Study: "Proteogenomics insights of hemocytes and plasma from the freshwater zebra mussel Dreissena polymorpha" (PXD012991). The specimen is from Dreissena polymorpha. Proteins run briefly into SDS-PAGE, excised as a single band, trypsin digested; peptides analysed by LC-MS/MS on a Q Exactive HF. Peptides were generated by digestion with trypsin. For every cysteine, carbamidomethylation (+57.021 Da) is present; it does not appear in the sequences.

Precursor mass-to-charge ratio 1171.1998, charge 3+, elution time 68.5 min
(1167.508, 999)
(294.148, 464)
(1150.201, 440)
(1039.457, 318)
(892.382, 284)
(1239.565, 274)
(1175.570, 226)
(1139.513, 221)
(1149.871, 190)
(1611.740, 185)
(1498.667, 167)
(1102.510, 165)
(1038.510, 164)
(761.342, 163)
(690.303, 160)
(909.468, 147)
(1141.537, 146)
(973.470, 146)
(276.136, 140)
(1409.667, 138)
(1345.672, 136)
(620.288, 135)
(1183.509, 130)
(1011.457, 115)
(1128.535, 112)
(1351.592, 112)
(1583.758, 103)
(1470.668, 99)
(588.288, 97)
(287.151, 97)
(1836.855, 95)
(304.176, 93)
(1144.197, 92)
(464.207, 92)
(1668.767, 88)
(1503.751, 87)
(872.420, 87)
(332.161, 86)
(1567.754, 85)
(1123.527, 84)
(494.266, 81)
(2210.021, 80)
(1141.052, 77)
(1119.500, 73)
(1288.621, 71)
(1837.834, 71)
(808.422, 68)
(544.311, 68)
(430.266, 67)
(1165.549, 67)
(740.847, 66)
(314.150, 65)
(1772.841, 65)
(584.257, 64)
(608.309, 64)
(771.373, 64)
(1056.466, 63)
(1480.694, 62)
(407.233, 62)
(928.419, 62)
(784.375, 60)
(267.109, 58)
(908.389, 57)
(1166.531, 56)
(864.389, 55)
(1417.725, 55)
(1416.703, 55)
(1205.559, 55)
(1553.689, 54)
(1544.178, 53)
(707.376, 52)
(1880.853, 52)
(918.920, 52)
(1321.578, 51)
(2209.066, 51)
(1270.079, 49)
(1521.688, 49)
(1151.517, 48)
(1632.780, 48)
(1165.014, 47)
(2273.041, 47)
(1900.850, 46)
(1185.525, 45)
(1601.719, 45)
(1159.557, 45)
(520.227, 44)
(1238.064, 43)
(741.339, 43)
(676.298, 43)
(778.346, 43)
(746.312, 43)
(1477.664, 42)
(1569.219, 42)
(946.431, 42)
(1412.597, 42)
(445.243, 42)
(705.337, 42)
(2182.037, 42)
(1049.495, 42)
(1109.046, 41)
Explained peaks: 267.109: HE internal, 276.136: y2-H2O, 287.151: b2-NH3, 294.148: y2, 304.176: b2, 314.150: PSF-H2O internal, 332.161: PSF internal, 407.233: y3, 430.266: y4-CH4SO, 445.243: PSFL internal, 464.207: b3, 494.266: y4, 520.227: b8++, 544.311: y5-CH4SO, 584.257: b9++, 588.288: y10-CH4SO++, 608.309: y5, 620.288: y10++, 676.298: b11++, 690.303: b5, 705.337: y12++, 707.376: y6-CH4SO, 761.342: b6, 771.373: y6, 784.375: y14++, 808.422: y7-CH4SO, 864.389: a7, 872.420: y7, 892.382: b7, 909.468: y8-CH4SO, 973.470: y8, 1011.457: a8, 1038.510: y9-CH4SO, 1039.457: b8, 1102.510: y9, 1139.513: a9, 1149.871: precursor-CH4SO+++, 1150.201: precursor-CH4SO+++ isotope, 1167.508: b9, 1175.570: y10-CH4SO, 1205.559: b21++, 1239.565: y10, 1270.079: b22++, 1345.672: y12-CH4SO, 1351.592: b11, 1409.667: y12, 1416.703: y13-CH4SO, 1470.668: a12, 1480.694: y13, 1498.667: b12, 1503.751: y14-CH4SO, 1544.178: b27-H2O++, 1567.754: y14, 1583.758: a13, 1611.740: b13, 1632.780: y15-CH4SO, 1668.767: b14, 1836.855: y17-CH4SO, 1880.853: b16-CH4SO, 1900.850: y17, 2273.041: b20
Candidates, best first:
1) FRCPEAMFQPSFLGM[Oxidation]ESAGIHETTYNSIM[Oxidation]K, 99%
Modified residues: oxidation on M15 and oxidation on M29
Calculated monoisotopic mass: 3510.5717 Da
Mass error: +1.7 ppm
Intensity explained: 77%
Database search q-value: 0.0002
Measured neutral mass: 3510.578 Da
Residues the ladder does not order: F1-R2, P4-E5, P10-S11, M15-E16, G19-I20, M29-K30